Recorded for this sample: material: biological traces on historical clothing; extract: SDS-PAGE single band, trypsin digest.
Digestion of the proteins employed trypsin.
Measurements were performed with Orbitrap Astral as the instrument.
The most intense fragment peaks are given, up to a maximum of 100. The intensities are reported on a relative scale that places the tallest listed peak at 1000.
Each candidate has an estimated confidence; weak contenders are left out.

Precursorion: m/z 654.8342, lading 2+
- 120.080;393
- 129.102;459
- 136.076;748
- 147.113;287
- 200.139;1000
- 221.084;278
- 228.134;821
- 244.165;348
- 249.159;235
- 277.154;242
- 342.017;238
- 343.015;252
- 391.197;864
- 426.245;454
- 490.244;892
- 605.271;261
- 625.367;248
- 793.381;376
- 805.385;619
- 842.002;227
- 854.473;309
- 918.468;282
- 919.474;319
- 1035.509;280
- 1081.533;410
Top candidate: NLYLSLDPAM(ox)R
Confidence: secure, 99%
Modified residues: oxidation on M10 | Theoretical neutral mass: 1307.6544 Da | Precursor error: -0.4 ppm | Explained intensity: 69% | Backbone bonds with an ion: 5 of 10 | Precursor neutral mass: 1307.654 Da
Labelled peaks:
| m/z | ion |
|---|---|
| 136.076 | imm Y |
| 200.139 | a2 |
| 228.134 | b2 |
| 249.159 | int. LY-CO |
| 277.154 | int. LY |
| 391.197 | b3 |
| 426.245 | y4-CH4SO |
| 490.244 | y4 |
| 605.271 | y5 |
| 805.385 | y7 |
| 854.473 | y8-CH4SO |
| 918.468 | y8 |
| 919.474 | y8 isotope |
| 1081.533 | y9 |